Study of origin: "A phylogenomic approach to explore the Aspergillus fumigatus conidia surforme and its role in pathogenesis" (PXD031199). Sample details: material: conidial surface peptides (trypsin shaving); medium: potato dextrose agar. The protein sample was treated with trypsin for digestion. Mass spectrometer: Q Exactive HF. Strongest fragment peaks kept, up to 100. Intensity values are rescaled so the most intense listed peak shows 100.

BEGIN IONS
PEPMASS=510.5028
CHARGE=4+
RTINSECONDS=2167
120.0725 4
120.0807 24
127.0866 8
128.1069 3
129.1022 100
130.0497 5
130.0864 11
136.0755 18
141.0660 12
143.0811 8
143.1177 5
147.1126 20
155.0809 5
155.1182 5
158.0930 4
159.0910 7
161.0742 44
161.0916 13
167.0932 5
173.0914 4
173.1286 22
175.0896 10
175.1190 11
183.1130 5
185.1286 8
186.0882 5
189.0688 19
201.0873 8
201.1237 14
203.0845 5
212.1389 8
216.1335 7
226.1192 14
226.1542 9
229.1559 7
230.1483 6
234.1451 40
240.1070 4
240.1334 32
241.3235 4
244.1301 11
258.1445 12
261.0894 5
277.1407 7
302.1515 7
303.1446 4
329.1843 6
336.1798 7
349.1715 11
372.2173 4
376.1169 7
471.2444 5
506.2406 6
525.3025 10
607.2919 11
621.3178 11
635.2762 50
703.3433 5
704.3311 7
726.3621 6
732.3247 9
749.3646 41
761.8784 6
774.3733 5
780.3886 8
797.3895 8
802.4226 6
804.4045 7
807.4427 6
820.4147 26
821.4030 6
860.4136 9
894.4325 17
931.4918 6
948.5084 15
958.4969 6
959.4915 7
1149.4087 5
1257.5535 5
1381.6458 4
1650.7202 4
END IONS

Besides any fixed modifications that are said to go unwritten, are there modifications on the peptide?
No, there is none to report.

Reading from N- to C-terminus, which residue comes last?
Lysine, K.

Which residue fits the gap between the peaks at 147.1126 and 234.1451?
The distance between the peaks is 87.0325, which fits the residue mass of serine (S), 87.0320.

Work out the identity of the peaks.
129.1022 [y1-18], 161.0742 [a2], 234.1451 [y2], 240.1334 [internal GSI-18], 820.4147 [y9], 147.1126 [y1], 189.0688 [b2], 948.5084 [y10], 258.1445 [internal GSI], 130.0864 [y1-17], 349.1715 [y3], 621.3178 [y6], 175.0896 [y3^2], 797.3895 [y16^2], 216.1335 [y2-18], 376.1169 [internal MED], 329.1843 [internal GSIA], 506.2406 [parent-17^4], 931.4918 [y10-17], 761.8784 [y15^2], 726.3621 [y14^2], 186.0882 [internal GAG]

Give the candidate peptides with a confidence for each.
GMGSIAAMEDKKAGAGSKDSK
How sure: 99%

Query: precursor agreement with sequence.
Calculated m/z 510.5029 implies an error of -0.1 ppm.

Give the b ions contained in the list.
b2.